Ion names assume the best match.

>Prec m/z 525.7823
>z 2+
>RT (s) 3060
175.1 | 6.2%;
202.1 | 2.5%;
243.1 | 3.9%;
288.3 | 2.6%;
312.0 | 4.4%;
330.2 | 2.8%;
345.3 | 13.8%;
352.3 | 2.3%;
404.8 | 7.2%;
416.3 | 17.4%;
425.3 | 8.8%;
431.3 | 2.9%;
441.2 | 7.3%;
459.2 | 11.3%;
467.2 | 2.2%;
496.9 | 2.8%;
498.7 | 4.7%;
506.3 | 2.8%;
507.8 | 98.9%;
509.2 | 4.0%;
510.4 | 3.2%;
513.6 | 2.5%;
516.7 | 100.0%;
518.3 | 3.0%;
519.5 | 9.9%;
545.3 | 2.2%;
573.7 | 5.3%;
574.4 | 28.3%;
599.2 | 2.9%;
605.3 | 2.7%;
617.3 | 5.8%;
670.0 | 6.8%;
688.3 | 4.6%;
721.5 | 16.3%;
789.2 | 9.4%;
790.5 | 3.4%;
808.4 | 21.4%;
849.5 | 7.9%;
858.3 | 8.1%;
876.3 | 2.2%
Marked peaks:
516.7 → parent-H2O++
574.4 → y6+
808.4 → y8+
416.3 → y4+
721.5 → y7+
345.3 → y3+
459.2 → b4-H2O+
858.3 → b9-H2O+
404.8 → y8++
175.1 → y1+
617.3 → b6-H2O+
688.3 → b7-H2O+
243.1 → b2+
790.5 → y8-H2O+
506.3 → a5+
330.2 → b3+
288.3 → y2+
Best candidate: ELSFGTAGLR, near certain, 99%
Modifications: none
Calculated monoisotopic mass: 1049.5506 Da
Intensity explained: 56%
Bond coverage: 7 of 9
Protein's organism: Butyrivibrio fibrisolvens
Residues whose order the peaks leave open: E1-L2, G5-T6

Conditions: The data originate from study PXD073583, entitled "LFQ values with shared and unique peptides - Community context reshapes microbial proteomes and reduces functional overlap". Conditions of this sample: medium: YCFA medium. The sample was digested using trypsin. Note that fragmentation was by CID. MS2 resolution: low (0.5 m/z tolerance).